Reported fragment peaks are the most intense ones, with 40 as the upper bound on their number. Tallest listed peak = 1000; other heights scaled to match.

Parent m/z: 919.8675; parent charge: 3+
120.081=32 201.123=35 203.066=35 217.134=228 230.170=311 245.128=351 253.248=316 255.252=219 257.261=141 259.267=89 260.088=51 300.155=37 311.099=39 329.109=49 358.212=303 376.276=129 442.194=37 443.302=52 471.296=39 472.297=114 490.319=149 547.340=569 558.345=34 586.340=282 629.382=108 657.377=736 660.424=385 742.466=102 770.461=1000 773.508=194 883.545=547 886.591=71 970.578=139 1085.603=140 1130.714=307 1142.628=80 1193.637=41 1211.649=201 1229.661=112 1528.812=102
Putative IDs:
#1 (tmt)-ELNALLSDGSLADVPFLILGNK(tmt) (confidence 99%)
Chemical formula: C120[13C]8H211N27[15N]2O37
Theoretical neutral mass: 2756.5730 Da
Bond coverage: 17 of 21
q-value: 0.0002
Protein match: small monomeric GTPase (KIW84_040889, A0A9D4X8R2)
Residues whose order the peaks leave open: E1-L2, L11-D13, P15-F16
Fragment matches:
ion	m/z
Imm-F	120.081
internal LS	201.123
internal SD	203.066
internal PF-CO	217.134
cleaved tag	230.170
internal PF	245.128
internal SDG	260.088
internal LAD	300.155
internal PFL	358.212
y1	376.276
internal PFLI	471.296
b2	472.297
y2	490.319
y3	547.340
a3	558.345
b3	586.340
a4	629.382
b4	657.377
y4	660.424
a5	742.466
b5	770.461
y5	773.508
b6	883.545
y6	886.591
b7	970.578
b8	1085.603
y8	1130.714
b9	1142.628
b10-H2O	1211.649
b10	1229.661
b13	1528.812

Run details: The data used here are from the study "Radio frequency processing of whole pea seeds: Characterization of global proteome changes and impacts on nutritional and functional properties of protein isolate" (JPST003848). The sample was obtained from Lathyrus oleraceus subsp. oleraceus. Recorded for this sample: material: seed protein isolate. The protease here was trypsin. Instrument = Q Exactive.